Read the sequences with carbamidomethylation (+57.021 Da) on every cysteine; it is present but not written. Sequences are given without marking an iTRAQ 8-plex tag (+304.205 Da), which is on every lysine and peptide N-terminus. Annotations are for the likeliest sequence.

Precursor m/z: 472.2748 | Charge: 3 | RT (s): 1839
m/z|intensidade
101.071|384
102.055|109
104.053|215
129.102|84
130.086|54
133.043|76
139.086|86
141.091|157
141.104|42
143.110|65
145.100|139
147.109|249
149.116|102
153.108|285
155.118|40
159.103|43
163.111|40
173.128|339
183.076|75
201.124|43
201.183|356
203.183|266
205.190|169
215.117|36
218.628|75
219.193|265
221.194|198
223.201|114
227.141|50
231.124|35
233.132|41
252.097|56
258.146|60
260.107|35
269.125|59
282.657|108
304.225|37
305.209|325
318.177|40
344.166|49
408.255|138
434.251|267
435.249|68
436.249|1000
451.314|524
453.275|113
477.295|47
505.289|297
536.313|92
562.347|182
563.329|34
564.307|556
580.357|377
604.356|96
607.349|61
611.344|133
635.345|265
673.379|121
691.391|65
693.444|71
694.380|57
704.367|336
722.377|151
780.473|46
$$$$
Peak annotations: 451.314 (y1); 580.357 (y2); 693.444 (y3); 780.473 (y4); 436.249 (b1); 564.307 (b2); 635.345 (b3); 722.377 (b4); 562.347 (y2-18); 563.329 (y2-17); 704.367 (b4-18); 408.255 (a1); 536.313 (a2); 607.349 (a3); 694.380 (a4); 173.128 (int. SI-28); 201.124 (int. SI); 101.071 (imm Q); 102.055 (imm E); 104.053 (imm M); 305.209 (tag ion)
Rank 1: MQASIEK (prob. 99%)
Mods: only the fixed ones
Bonds covered: 6 of 6
Neutral mass: 1413.803 Da
Order not shown by the fragments: none

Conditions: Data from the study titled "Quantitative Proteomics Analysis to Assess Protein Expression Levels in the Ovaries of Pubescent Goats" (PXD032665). The specimen is from Capra hircus. Sample details: strain: Anhui white goat; material: ovary; itraq mix: prepubertal and pubertal ovaries. For digestion, trypsin was used. For these measurements the instrument was Q Exactive HF.